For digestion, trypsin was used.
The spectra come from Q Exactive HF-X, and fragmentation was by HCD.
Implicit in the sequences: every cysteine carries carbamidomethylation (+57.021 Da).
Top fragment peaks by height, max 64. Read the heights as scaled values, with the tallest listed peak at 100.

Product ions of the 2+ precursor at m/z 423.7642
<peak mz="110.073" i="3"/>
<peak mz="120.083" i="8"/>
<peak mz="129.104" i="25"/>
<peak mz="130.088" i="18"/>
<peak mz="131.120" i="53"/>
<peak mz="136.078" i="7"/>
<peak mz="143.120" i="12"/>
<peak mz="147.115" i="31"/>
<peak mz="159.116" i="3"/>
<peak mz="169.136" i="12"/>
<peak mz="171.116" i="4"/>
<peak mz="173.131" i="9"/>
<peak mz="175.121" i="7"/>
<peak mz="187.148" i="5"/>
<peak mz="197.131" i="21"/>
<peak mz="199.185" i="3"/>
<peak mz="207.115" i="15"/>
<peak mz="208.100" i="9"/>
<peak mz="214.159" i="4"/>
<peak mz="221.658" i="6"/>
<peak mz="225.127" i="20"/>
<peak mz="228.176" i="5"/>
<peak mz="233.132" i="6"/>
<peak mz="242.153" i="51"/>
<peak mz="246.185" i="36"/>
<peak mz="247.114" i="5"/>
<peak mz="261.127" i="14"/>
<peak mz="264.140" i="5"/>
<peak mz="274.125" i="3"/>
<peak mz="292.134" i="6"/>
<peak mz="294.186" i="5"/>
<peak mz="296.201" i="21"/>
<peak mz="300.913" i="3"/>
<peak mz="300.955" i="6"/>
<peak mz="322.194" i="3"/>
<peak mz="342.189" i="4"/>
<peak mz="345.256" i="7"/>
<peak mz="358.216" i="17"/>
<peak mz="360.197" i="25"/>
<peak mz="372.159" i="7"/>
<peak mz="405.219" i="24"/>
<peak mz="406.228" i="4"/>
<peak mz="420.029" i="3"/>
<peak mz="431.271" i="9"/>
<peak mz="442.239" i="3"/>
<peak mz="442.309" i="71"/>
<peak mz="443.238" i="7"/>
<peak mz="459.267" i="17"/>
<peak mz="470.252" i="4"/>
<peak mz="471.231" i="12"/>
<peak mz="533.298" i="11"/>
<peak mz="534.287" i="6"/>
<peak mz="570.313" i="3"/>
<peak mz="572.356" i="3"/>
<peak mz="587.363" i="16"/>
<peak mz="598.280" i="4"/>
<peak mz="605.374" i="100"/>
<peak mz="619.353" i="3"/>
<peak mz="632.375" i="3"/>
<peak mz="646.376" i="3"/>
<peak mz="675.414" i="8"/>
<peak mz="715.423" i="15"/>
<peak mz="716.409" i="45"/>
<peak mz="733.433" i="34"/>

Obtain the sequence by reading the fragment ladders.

The precursor, m/z 423.7642 with charge state 2+, has neutral mass 845.514 Da.

y fragments, read from the C-terminus, starting with one water and one proton (19.018):
y1 147.115: +128.097 = K
y2 246.185: +99.070 = V
y3 345.256: +99.071 = V
y4 442.309: +97.053 = P
y5 605.374: +163.065 = Y
y6 733.433: +128.059 = Q
Step from the last y ion to MH+: 113.09 = L/I

Reading the b ions from the N-terminus, with a proton (1.007) as the start:
b2 242.153: +241.146 = perhaps L/I + Q (order unknown)
b3 405.219: +163.066 = Y

The spectrum matches IQYPVVK, whose calculated mass is 845.501 Da. The masses do not tell L from I, so that choice is not read from the ladders.

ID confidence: firm
Ions assigned: 129.104 [y1-H2O], 130.088 [y1-NH3], 136.078 [Y immonium], 147.115 [y1], 169.136 [internal PV-CO], 197.131 [internal PV], 214.159 [a2], 221.658 [y4^2], 225.127 [b2-NH3], 228.176 [y2-H2O], 233.132 [internal YP-CO], 242.153 [b2], 246.185 [y2], 261.127 [internal YP], 264.140 [internal QY-CO], 292.134 [internal QY], 296.201 [internal PVV], 345.256 [y3], 360.197 [internal YPV], 405.219 [b3], 442.309 [y4], 459.267 [internal YPVV], 605.374 [y5], 716.409 [y6-NH3], 733.433 [y6]